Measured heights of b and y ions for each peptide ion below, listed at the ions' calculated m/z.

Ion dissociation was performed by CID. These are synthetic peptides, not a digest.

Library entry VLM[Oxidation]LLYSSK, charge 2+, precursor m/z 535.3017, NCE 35
213.160  190 [b2]
234.145  40 [y2]
242.624  30 [y4^2]
321.177  250 [y3]
360.195  210 [b3]
429.225  260 [y7^2]
473.279  150 [b4]
484.240  500 [y4]
485.768  340 [y8^2]
586.363  250 [b5]
597.324  260 [y5]
710.408  579 [y6]
749.427  180 [b6]
836.459  40 [b7]
857.444  999 [y7]
923.491  30 [b8]
970.528  50 [y8]

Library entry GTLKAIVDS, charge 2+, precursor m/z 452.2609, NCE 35
159.076  40 [b2]
200.631  130 [b4^2]
221.077  450 [y2]
320.145  210 [y3]
342.226  50 [b7^2]
373.226  40 [y7^2]
400.255  539 [b4]
423.750  470 [y8^2]
433.229  120 [y4]
471.293  70 [b5]
504.266  80 [y5]
584.377  519 [b6]
632.361  80 [y6]
683.445  999 [b7]
745.445  110 [y7]
798.472  609 [b8]

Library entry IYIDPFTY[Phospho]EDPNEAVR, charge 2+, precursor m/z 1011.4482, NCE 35
345.224  70 [y3]
390.239  40 [b3]
474.267  30 [y4]
505.266  170 [b4]
588.310  20 [y5]
602.318  20 [b5]
637.258  40 [y10^2]
685.363  999 [y6]
710.793  80 [y11^2]
749.387  100 [b6]
759.319  839 [y12^2]
800.390  260 [y7]
816.833  270 [y13^2]
850.435  100 [b7]
873.375  180 [y14^2]
929.432  210 [y8]
954.906  80 [y15^2]
1093.464  90 [b8]
1172.462  240 [y9]
1222.507  90 [b9]
1273.510  330 [y10]
1337.534  320 [b10]
1420.578  80 [y11]
1517.631  649 [y12]
1632.658  220 [y13]
1677.672  30 [b13]
1745.742  20 [y14]
1748.709  10 [b14]
1847.778  50 [b15]

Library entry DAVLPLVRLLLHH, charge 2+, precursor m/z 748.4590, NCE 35
286.140  230 [b3]
293.136  60 [y2]
399.224  60 [b4]
406.220  100 [y3]
496.277  20 [b5]
519.304  30 [y4]
545.853  20 [b10^2]
549.351  549 [y9^2]
605.893  310 [y10^2]
609.361  20 [b6]
632.388  40 [y5]
655.427  90 [y11^2]
670.924  579 [b12^2]
690.946  589 [y12^2]
708.429  40 [b7]
788.489  130 [y6]
864.530  60 [b8]
887.557  80 [y7]
977.614  70 [b9]
1000.641  60 [y8]
1090.698  350 [b10]
1097.694  999 [y9]
1203.782  709 [b11]
1210.778  90 [y10]
1340.841  639 [b12]

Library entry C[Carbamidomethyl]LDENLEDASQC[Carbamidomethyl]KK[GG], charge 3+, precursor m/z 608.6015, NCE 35
261.156  130 [y1]
274.122  50 [b2]
275.144  10 [y3^2]
339.174  90 [y4^2]
382.690  150 [y5^2]
389.149  140 [b3]
418.208  140 [y6^2]
475.722  140 [y7^2]
518.192  130 [b4]
540.243  100 [y8^2]
549.281  330 [y3]
596.785  569 [y9^2]
632.234  110 [b5]
653.806  120 [y10^2]
677.340  150 [y4]
718.328  240 [y11^2]
745.319  190 [b6]
764.372  320 [y5]
775.841  999 [y12^2]
782.324  30 [b13^2]
832.383  70 [y13^2]
835.409  50 [y6]
874.361  50 [b7]
950.436  100 [y7]
989.388  150 [b8]
1060.425  60 [b9]
1079.479  20 [y8]
1147.457  20 [b10]

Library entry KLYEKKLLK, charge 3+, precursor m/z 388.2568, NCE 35
130.602  110 [y2^2]
147.113  120 [y1]
242.186  130 [b2]
251.192  120 [y4^2]
260.197  40 [y2]
315.239  909 [y5^2]
331.697  20 [b5^2]
373.281  390 [y3]
379.760  160 [y6^2]
395.745  30 [b6^2]
405.250  20 [b3]
452.287  210 [b7^2]
461.292  320 [y7^2]
501.376  320 [y4]
508.829  999 [b8^2]
517.834  969 [y8^2]
534.292  200 [b4]
629.471  30 [y5]
662.387  60 [b5]
758.513  20 [y6]